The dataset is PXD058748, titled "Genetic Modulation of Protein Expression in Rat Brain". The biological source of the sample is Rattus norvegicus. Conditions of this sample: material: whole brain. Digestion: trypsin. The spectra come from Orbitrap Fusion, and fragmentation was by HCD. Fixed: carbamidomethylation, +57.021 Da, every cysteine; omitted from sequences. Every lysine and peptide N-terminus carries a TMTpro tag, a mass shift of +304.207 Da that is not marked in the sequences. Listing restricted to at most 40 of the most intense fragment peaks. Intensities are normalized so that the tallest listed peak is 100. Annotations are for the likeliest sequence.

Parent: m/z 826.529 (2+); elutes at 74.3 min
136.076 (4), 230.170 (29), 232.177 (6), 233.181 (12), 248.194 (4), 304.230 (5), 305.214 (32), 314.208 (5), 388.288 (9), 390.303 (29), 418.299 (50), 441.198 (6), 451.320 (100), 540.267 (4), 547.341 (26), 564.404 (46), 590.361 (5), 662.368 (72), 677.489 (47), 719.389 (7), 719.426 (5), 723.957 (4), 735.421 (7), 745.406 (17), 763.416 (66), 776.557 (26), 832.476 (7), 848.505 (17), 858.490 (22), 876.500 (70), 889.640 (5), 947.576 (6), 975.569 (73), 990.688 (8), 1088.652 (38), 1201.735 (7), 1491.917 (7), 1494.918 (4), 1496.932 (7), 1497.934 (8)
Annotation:
- tag ion, 305.214
- int. TIV, 314.208
- a1, 390.303
- b1, 418.299
- y1, 451.320
- b2, 547.341
- y2, 564.404
- b3, 662.368
- y3, 677.489
- a4, 735.421
- b4-H2O, 745.406
- b4, 763.416
- y4, 776.557
- a5, 848.505
- b5-H2O, 858.490
- b5, 876.500
- y5, 889.640
- a6, 947.576
- b6, 975.569
- y6, 990.688
- b7, 1088.652
- b8, 1201.735
Matches:
  LEDTIVLIK - 0.99
PTMs: only the fixed ones
Formula: C64[13C]14H136N12[15N]4O21
Intensity explained: 85%
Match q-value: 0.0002
Order not shown by the fragments: none